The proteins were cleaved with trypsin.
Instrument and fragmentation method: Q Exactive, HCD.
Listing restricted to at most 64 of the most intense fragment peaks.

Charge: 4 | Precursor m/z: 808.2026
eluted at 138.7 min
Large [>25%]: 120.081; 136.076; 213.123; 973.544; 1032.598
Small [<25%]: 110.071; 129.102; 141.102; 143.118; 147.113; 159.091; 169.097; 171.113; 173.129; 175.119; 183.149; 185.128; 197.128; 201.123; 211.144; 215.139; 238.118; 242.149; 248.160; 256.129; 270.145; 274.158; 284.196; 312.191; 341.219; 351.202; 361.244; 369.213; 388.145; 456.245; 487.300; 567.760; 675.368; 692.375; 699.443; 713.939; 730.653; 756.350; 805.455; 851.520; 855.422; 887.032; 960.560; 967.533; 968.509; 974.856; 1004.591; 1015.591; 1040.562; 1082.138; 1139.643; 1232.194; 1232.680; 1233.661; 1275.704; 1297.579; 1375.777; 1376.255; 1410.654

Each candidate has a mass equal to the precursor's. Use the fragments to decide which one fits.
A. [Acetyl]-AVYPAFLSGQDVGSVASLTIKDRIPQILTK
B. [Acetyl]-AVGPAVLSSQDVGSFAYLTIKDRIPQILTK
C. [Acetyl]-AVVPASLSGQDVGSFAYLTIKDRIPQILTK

C; [Acetyl]-AVVPASLSGQDVGSFAYLTIKDRIPQILTK. Matching the b and y ions to the spectrum gives 5 for A, 12 for B and 16 for C.

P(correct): 99%
Peak identities: b_2 213.123 | F immonium 120.081 | Y immonium 136.076 | y_27³⁺ 973.544 | y_18²⁺ 1032.598 | b_3 312.191 | internal-PAS 256.129 | y_1-H2O 129.102 | internal-PA 169.097 | y_23²⁺ 1275.704 | internal-IP-CO 183.149 | internal-IP 211.144 | y_20²⁺ 1139.643 | a_3 284.196 | internal-PA-CO 141.102 | y_22²⁺ 1232.194 | y_19²⁺ 1082.138 | internal-SL 201.123 | internal-PAS-H2O 238.118 | y_6 699.443 | y_15²⁺ 887.032 | y_14²⁺ 851.520 | internal-LT 215.139 | y_1 147.113 | y_6-H2O²⁺ 341.219 | internal-PASLS 456.245 | y_16²⁺ 960.560 | internal-SL-CO 173.129 | y_2 248.160 | internal-QI 242.149 | internal-PASL 369.213 | internal-VP 197.128 | y_3 361.244 | y_25²⁺ 1375.777 | a_2 185.128 | internal-SGQD 388.145